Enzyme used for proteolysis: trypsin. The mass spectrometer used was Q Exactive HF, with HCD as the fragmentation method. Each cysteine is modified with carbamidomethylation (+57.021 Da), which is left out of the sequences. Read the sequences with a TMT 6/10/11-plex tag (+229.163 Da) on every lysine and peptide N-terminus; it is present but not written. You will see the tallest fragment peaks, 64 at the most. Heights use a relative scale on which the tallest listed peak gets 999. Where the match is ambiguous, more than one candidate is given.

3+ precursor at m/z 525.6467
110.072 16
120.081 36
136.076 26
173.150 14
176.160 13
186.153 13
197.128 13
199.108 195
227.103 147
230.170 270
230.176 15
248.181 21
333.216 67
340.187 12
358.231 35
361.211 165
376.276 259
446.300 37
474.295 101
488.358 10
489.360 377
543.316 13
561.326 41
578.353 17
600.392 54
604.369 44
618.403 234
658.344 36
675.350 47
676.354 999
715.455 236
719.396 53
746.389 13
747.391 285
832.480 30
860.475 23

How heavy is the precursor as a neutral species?
Subtract 1.00728 from the m/z and multiply the result by 3: 1573.918 Da.

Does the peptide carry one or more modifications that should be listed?
No, nothing to report.

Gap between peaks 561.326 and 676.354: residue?
The difference is 115.028, which corresponds to aspartate (D), residue mass 115.027.

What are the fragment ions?
376.276 → y1
489.360 → y2
618.403 → y3
715.455 → y4
358.231 → y4++
361.211 → b1
474.295 → b2
561.326 → b3
676.354 → b4
747.391 → b5
860.475 → b6
600.392 → y3-H2O
543.316 → b3-H2O
658.344 → b4-H2O
333.216 → a1
446.300 → a2
719.396 → a5
832.480 → a6
199.108 → internal-PE-CO
227.103 → internal-PE
340.187 → internal-IPE
230.170 → tag ion

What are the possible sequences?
{"MISDAIPELK": 0.99}

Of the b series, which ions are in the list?
b1, b2, b3, b4, b5 and b6.

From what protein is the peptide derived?
Malate dehydrogenase, mitochondrial (MDH2, P40926), residues 315 to 324.